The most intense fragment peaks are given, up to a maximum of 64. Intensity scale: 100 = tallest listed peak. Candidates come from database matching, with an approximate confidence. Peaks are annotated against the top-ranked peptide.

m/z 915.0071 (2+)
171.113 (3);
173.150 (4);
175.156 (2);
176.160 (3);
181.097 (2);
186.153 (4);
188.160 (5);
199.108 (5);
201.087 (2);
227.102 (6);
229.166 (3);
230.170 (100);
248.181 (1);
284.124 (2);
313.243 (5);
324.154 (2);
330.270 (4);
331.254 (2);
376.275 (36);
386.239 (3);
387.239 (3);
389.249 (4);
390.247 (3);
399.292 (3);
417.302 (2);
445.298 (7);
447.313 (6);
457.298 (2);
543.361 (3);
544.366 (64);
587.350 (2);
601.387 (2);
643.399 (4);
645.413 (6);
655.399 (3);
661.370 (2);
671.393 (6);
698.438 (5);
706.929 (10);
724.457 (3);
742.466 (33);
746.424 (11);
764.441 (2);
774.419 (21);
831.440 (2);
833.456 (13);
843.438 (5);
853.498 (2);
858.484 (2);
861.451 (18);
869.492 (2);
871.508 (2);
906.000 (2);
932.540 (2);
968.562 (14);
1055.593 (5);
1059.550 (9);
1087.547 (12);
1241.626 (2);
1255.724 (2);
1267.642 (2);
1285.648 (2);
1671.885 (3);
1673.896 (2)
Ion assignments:
376.28	y1 +K[TMT6plex]
447.31	y2 +A
544.37	y3 +P
645.41	y4 +T
742.47	y5 +P
871.51	y6 +E
968.56	y7 +P
1055.59	y8 +S
706.93	y9++ +K[TMT6plex]
764.44	y10++ +D
858.48	y12++ +ST
201.09	b2 +[Acetyl]-AS
774.42	b5 +TDK[TMT6plex]
861.45	b6 +S
1087.55	b8 +PE
1285.65	b10 +PT
724.46	y5-H2O
853.50	y6-H2O
284.12	b3-H2O
843.44	b6-H2O
1267.64	b10-H2O
746.42	a5
833.46	a6
1059.55	a8
906.00	parent-H2O++
171.11	internal PT-CO
181.10	internal PT-H2O
199.11	internal PT
227.10	internal PE
324.15	internal PEP
417.30	internal K[TMT6plex]S-CO
445.30	internal K[TMT6plex]S
661.37	internal STDK[TMT6plex]
671.39	internal K[TMT6plex]SPE
230.17	intact tag
Potential peptides:
- [Acetyl]-ASTDK[TMT6plex]SPEPTPAK[TMT6plex], very high
Mods: acetylation on the N-terminus, a TMT 6/10/11-plex tag on K5 and a TMT 6/10/11-plex tag on K13
Calculated monoisotopic mass: 1827.9984 Da
Precursor mass error: +0.7 ppm
Backbone bonds with an ion: 12 of 12
Protein match: Oil body-associated protein 2A (KIW84_015179, A0A9D5BQ22)
Species: Pisum sativum

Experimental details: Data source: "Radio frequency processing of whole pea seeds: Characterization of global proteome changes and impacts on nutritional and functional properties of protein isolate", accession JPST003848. The biological material was derived from Lathyrus oleraceus subsp. oleraceus. Sample conditions: material: seed protein isolate. The enzyme used for digestion was trypsin. The fragmentation method was HCD, and the measurements were made on Q Exactive.